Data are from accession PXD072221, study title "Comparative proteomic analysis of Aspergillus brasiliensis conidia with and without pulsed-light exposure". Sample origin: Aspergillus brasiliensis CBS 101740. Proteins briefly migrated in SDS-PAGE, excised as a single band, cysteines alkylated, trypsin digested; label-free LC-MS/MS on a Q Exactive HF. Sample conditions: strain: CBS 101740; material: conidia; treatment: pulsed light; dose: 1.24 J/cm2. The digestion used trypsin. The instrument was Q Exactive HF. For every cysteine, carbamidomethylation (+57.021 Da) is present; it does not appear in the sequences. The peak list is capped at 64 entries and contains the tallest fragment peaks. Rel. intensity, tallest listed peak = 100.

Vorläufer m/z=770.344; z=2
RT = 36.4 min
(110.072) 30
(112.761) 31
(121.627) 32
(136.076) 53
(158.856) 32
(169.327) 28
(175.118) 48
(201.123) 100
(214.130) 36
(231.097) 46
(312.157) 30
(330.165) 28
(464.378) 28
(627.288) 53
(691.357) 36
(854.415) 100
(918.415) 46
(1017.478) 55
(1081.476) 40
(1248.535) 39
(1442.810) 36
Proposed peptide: EVTEYYQAM[+15.9949]YAR, probability 0.90
Calculated monoisotopic mass: 1538.6711 Da
Protein match: Fatty acid synthase subunit alpha (ASPBRDRAFT_205359, A0A1L9UUG5)
Protein positions: 690-701
Organism: Aspergillus brasiliensis
Precursor neutral mass: 1538.673 Da
Order taken from the database: E1-T3, Y6-Q7, A8-A11
Peaks accounted for: 175.12 = y_1, 627.29 = y_5, 918.42 = y_7, 1081.48 = y_8, 330.17 = b_3, 854.42 = y_7-CH4SO, 1017.48 = y_8-CH4SO, 312.16 = b_3-H2O, 201.12 = a_2, 231.10 = TE internal, 136.08 = immonium Y